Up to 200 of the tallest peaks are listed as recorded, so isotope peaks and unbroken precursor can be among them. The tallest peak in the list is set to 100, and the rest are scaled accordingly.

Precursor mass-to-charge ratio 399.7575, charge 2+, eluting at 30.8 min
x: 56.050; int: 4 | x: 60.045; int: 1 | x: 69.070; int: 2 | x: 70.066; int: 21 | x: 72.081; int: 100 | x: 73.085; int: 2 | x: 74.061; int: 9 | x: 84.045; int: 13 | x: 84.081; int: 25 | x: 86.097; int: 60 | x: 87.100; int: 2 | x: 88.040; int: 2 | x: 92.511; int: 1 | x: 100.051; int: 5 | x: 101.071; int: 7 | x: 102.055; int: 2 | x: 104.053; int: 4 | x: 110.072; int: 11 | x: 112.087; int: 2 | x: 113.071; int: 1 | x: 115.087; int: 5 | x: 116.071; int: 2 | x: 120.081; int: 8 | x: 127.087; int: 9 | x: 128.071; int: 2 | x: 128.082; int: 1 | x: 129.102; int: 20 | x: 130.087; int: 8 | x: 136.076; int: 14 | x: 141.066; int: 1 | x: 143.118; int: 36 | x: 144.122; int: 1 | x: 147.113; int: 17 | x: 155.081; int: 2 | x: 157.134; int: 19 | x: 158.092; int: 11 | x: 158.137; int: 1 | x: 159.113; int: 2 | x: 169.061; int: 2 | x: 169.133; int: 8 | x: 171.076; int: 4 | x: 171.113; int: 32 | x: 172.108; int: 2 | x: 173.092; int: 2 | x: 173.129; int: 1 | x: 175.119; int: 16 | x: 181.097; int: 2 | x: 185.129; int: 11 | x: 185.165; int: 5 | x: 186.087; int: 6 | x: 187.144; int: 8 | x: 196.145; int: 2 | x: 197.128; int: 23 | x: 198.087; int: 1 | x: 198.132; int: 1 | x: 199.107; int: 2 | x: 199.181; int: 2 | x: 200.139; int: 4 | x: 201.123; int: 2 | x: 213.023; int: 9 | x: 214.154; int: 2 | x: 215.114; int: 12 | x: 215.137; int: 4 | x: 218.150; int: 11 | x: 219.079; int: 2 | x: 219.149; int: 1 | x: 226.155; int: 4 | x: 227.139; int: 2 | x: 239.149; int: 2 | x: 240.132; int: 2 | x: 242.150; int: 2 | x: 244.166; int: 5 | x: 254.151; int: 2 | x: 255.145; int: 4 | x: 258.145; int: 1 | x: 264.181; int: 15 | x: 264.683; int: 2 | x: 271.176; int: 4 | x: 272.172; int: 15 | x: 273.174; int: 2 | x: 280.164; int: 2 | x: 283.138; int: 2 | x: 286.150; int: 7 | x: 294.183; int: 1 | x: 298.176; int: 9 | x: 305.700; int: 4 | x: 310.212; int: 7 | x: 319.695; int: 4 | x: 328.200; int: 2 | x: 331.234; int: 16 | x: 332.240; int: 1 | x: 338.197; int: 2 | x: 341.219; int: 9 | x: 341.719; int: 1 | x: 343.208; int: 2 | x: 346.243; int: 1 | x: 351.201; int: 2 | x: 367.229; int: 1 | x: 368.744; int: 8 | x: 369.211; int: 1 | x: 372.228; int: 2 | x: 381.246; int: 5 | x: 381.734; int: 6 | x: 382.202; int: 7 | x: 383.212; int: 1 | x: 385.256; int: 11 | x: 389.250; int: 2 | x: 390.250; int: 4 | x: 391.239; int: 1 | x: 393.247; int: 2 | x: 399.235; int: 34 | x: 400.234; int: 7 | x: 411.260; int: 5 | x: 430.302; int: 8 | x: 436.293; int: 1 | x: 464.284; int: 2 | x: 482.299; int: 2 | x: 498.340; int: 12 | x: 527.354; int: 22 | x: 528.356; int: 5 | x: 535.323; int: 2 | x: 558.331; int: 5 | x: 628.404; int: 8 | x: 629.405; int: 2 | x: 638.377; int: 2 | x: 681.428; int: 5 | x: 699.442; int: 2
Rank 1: VATPVIAK
Certainty: 0.99
Lower-ranked matches: none in contention
Explained intensity: 60%; Backbone bonds with an ion: 7 of 7; Protein's organism: Dreissena polymorpha; Neutral mass: 797.500 Da; Residues whose order the peaks leave open: none
Assigned peaks: immonium P = 70.066, immonium V = 72.081, immonium V 13C = 73.085, immonium T = 74.061, immonium K-17 = 84.081, immonium L/I = 86.097, immonium L/I 13C = 87.100, y1-18 = 129.102, y1-17 = 130.087, a2 = 143.118, a2 13C = 144.122, y1 = 147.113, internal-AT-18 = 155.081, internal-IA-28 = 157.134, internal-IA-28 13C = 158.137, internal-PV-28 = 169.133, b2 = 171.113, internal-AT = 173.092, internal-TP-18 = 181.097, internal-IA = 185.129, internal-PV = 197.128, internal-PV 13C = 198.132, internal-TP = 199.107, y2-18 = 200.139, y2-17 = 201.123, y2 = 218.150, a3 = 244.166, b3-18 = 254.151, y5^2 = 264.181, y5^2 13C = 264.683, internal-TPV-18 = 280.164, internal-TPV = 298.176, y6-18^2 = 305.700, internal-PVI = 310.212, y3 = 331.234, y3 13C = 332.240, y7-18^2 = 341.219, y7-18^2 13C = 341.719, b4-18 = 351.201, b4 = 369.211, internal-TPVI = 411.260, y4 = 430.302, y5 = 527.354, y5 13C = 528.356, y6 = 628.404, y6 13C = 629.405, y7-18 = 681.428, y7 = 699.442

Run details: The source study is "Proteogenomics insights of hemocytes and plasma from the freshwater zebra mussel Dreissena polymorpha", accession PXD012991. The biological source of the sample is Dreissena polymorpha. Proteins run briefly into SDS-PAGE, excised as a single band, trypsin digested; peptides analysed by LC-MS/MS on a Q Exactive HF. Digestion of the proteins employed trypsin.